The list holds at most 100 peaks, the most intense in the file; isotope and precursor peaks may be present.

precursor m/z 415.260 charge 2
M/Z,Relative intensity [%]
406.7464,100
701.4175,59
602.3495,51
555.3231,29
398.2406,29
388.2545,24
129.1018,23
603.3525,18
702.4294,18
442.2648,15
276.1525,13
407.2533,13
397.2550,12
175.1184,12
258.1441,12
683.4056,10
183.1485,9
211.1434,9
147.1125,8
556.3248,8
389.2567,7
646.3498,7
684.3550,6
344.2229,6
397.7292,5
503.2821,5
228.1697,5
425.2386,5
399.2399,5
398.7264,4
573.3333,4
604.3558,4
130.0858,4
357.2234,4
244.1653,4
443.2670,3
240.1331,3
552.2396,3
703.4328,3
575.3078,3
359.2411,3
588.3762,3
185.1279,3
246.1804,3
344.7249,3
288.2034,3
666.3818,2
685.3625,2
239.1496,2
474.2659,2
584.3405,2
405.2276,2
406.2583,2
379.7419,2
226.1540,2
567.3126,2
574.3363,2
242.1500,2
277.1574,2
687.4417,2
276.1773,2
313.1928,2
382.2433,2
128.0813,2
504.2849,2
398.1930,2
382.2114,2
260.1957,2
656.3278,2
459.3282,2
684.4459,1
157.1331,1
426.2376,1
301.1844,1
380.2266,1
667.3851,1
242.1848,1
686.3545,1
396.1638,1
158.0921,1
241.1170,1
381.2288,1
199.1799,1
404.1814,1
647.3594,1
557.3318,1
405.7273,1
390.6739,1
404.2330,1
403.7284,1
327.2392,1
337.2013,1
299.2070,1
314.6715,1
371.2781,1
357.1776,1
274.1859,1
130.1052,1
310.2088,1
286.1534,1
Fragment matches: 129.1018 -> y1-H2O, 130.0858 -> y1-NH3, 130.1052 -> y1-H2O isotope, 147.1125 -> y1, 211.1434 -> b2-NH3, 228.1697 -> b2, 242.1500 -> int AAV, 246.1804 -> y2, 299.2070 -> y3-H2O, 310.2088 -> b3-NH3, 327.2392 -> b3, 357.1776 -> int VDAA, 388.2545 -> y4, 389.2567 -> y4 isotope, 406.2583 -> prec-H2O^2, 406.7464 -> prec-NH3^2, 425.2386 -> b4-NH3, 426.2376 -> b4-NH3 isotope, 442.2648 -> b4, 443.2670 -> b4 isotope, 503.2821 -> y5, 504.2849 -> y5 isotope, 567.3126 -> b6-NH3, 584.3405 -> b6, 602.3495 -> y6, 603.3525 -> y6 isotope, 604.3558 -> y6 2nd isotope, 666.3818 -> b7-NH3, 667.3851 -> b7-NH3 isotope, 683.4056 -> b7, 701.4175 -> y7
Best hit: KVVDAAVK
How sure: high, 99%
Chemical formula: C37H68N10O11; Matched intensity: 56%; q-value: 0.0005; Residues the ladder does not order: none

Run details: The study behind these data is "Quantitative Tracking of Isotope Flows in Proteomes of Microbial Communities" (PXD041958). Sample details: organism: acid mine drainage microbial community; material: biofilm; time: time point 0; setting: laboratory bioreactor, 40 °C, aerobic. Proteolysis: trypsin. Measured on LTQ Orbitrap Velos (CID).